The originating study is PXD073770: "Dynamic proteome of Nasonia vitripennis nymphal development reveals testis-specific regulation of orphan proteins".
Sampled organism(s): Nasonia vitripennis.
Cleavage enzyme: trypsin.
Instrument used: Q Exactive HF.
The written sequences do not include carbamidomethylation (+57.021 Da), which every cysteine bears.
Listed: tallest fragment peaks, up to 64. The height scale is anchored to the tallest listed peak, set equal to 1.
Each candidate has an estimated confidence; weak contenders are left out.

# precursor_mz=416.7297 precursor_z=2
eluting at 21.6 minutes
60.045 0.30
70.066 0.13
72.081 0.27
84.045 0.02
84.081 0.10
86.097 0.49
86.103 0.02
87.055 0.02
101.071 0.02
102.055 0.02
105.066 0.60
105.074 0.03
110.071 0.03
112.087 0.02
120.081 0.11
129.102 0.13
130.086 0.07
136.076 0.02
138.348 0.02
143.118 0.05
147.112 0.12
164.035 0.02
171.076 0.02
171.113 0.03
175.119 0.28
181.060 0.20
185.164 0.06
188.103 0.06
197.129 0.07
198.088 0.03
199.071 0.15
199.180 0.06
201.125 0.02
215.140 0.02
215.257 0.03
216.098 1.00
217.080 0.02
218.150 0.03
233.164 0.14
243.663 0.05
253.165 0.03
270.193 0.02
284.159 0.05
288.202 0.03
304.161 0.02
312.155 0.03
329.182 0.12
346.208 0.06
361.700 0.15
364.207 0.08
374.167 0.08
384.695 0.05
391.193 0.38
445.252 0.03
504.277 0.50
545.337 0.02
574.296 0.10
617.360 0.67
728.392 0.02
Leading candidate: SQLISER 99%
Elemental formula: C34H61N11O13
Precursor error: -0.2 ppm
Bonds covered: 5 of 6
Neutral mass: 831.445 Da
Order not fixed by the main ion series: S1-Q2
Explained peaks:
60.045 0.30 "a1"
70.066 0.13 "n/a"
72.081 0.27 "n/a"
84.045 0.02 "imm. E-H2O"
84.081 0.10 "n/a"
86.097 0.49 "imm. L/I"
86.103 0.02 "n/a"
87.055 0.02 "n/a"
101.071 0.02 "imm. Q"
102.055 0.02 "imm. E"
105.066 0.60 "n/a"
105.074 0.03 "n/a"
110.071 0.03 "n/a"
112.087 0.02 "imm. R-NH3"
120.081 0.11 "n/a"
129.102 0.13 "n/a"
130.086 0.07 "n/a"
136.076 0.02 "n/a"
138.348 0.02 "n/a"
143.118 0.05 "n/a"
147.112 0.12 "n/a"
164.035 0.02 "n/a"
171.076 0.02 "n/a"
171.113 0.03 "n/a"
175.119 0.28 "y1"
181.060 0.20 "n/a"
185.164 0.06 "n/a"
188.103 0.06 "a2"
197.129 0.07 "n/a"
198.088 0.03 "b2-H2O"
199.071 0.15 "b2-NH3"
199.180 0.06 "n/a"
201.125 0.02 "n/a"
215.140 0.02 "n/a"
215.257 0.03 "n/a"
216.098 1.00 "b2"
217.080 0.02 "int(SE)"
218.150 0.03 "n/a"
233.164 0.14 "n/a"
243.663 0.05 "n/a"
253.165 0.03 "n/a"
270.193 0.02 "n/a"
284.159 0.05 "n/a"
288.202 0.03 "n/a"
304.161 0.02 "y2"
312.155 0.03 "b3-NH3"
329.182 0.12 "b3"
346.208 0.06 "n/a"
361.700 0.15 "n/a"
364.207 0.08 "y6-H2O++"
374.167 0.08 "y3-NH3"
384.695 0.05 "n/a"
391.193 0.38 "y3"
445.252 0.03 "n/a"
504.277 0.50 "y4"
545.337 0.02 "n/a"
574.296 0.10 "n/a"
617.360 0.67 "y5"
728.392 0.02 "y6-NH3"